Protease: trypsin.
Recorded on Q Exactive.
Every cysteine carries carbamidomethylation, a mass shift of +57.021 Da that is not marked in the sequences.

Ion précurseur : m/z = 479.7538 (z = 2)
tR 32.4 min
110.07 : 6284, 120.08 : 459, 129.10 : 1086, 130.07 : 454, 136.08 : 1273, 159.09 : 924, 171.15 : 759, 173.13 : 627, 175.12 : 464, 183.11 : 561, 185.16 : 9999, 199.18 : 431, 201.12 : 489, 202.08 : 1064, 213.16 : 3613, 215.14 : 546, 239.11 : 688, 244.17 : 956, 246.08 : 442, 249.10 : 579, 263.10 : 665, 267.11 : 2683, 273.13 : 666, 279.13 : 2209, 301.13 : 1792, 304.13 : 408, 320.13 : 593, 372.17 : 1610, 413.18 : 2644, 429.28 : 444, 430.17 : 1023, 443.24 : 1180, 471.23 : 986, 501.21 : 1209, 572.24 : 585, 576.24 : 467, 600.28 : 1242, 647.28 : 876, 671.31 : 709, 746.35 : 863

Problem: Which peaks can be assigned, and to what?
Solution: 110.07 = imm(H), 136.08 = imm(Y), 185.16 = a2, 213.16 = b2, 239.11 = internal HE-CO, 249.10 = internal HE-H2O, 267.11 = internal HE, 273.13 = internal YH-CO, 301.13 = internal YH, 372.17 = internal AYH, 413.18 = y4, 430.17 = internal YHE, 471.23 = prec-NH3 2+, 501.21 = internal AYHE, 576.24 = y5, 647.28 = y6, 746.35 = y7

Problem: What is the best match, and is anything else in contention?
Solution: {"VLVAYHEAG": "99%"}

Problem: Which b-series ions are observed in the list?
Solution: b2.

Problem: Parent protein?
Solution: ATP-dependent zinc metalloprotease FtsH (ftsH, Q31RJ0), residues 415 to 423.

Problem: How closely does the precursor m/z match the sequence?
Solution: The deviation from the calculated m/z of 479.7533 is +1.1 ppm.

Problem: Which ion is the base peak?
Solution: Ion: a2. m/z: 185.16. Corresponds to the first 2 residues (VL), charge 1+, minus CO.